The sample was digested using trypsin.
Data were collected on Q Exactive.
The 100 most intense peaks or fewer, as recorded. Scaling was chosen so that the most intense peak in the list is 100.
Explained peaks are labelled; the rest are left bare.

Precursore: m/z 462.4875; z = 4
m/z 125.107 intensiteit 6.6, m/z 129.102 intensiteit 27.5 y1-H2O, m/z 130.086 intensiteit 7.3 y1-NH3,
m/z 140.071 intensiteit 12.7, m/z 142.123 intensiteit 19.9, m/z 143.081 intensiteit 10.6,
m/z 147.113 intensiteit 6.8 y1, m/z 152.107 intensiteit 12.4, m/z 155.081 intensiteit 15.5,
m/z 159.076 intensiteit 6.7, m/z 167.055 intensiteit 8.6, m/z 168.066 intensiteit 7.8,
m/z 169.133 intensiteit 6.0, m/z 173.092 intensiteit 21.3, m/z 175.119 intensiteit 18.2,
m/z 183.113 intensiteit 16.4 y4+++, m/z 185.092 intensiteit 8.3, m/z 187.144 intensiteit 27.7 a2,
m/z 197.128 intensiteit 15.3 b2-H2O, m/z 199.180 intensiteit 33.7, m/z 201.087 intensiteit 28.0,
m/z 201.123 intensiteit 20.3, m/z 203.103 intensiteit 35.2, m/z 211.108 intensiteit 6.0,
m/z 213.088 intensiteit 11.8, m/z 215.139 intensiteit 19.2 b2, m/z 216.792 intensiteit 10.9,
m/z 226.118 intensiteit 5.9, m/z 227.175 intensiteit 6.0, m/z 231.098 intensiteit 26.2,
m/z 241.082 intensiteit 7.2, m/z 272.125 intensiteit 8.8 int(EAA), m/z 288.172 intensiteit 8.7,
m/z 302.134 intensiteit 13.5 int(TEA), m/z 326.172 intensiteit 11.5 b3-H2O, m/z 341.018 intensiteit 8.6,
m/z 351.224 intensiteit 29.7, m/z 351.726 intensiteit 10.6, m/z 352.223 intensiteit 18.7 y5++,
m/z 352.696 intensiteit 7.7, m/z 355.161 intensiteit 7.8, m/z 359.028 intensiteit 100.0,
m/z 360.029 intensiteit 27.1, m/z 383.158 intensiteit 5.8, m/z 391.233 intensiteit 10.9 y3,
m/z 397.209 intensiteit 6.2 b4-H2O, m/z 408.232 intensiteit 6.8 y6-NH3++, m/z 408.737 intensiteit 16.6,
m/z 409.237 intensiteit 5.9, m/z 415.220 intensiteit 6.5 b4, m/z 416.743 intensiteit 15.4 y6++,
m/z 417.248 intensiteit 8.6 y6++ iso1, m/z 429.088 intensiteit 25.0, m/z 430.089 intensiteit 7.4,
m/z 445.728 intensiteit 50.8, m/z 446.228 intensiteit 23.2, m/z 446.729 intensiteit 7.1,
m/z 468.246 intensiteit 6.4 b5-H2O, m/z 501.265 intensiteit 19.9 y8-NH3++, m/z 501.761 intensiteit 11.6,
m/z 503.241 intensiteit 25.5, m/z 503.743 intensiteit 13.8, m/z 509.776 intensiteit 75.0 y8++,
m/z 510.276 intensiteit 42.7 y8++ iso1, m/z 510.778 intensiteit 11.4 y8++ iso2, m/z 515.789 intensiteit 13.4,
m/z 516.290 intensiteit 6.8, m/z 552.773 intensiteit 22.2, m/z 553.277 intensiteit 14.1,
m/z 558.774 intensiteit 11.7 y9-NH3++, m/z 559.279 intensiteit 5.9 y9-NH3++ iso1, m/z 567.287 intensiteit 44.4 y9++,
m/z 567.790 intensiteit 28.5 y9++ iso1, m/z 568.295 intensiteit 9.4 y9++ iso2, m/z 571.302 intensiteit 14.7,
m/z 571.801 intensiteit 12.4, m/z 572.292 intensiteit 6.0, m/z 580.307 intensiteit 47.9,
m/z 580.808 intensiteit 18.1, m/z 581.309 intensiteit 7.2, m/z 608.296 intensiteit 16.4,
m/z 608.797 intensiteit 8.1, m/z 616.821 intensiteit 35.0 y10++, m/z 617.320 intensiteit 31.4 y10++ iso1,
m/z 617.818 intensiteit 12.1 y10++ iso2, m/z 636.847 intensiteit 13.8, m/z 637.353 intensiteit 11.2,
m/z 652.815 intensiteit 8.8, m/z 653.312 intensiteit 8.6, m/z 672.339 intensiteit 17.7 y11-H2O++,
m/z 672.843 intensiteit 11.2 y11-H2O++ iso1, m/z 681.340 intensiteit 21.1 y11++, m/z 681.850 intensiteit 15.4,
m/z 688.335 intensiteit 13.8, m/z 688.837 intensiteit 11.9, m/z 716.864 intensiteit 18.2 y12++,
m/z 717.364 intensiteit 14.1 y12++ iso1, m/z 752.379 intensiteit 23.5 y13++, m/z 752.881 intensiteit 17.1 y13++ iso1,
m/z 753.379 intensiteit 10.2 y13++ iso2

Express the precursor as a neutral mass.
1845.921 Da, obtained as 4 × (m/z − 1.00728).

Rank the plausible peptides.
LTEAAEVDGEERRPFK
Posterior probability: 99%

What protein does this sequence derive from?
60S ribosomal protein (AA0117_g7267, A0A177DFZ5, Alternaria alternata), residues 131 to 146.